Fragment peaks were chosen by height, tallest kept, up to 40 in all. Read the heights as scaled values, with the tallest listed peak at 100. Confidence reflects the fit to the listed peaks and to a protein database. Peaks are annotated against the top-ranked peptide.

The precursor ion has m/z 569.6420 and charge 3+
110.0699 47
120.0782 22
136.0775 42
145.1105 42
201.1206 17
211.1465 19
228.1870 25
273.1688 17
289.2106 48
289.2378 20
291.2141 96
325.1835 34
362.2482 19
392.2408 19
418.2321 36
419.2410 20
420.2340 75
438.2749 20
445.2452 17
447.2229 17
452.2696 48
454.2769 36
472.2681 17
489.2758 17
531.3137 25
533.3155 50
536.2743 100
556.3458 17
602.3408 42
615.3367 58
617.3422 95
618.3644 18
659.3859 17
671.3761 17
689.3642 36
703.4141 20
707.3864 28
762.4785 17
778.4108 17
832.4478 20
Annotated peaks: {"136.0775": "Y immonium", "145.1105": "cleaved tag", "489.2758": "y4", "536.2743": "b3", "615.3367": "b4-18", "703.4141": "y6", "832.4478": "y7"}
Plausible peptides:
* [iTRAQ4plex]-IYDPNQETLNSLR	0.90
Calculated mass: 1705.8757 Da
Precursor mass error: +16.7 ppm
Share of listed intensity explained: 22%
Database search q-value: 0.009
Precursor neutral mass: 1705.904 Da
Order not fixed by the main ion series: I1-D3, P4-Q6, T8-L9, N10-R13

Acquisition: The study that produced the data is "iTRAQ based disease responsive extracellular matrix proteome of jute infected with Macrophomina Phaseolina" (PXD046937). The sample is from Corchorus olitorius. Recorded for this sample: run type: fraction series; material: seedling extracellular matrix; extract: CaCl2-extracted cell wall proteins; itraq mix: uninfected control (114), Macrophomina phaseolina infected 24 h (115), 48 h (116), 96 h (117); fraction: SCX fraction 1. The enzyme used for digestion was trypsin. MS instrument: TripleTOF 6600.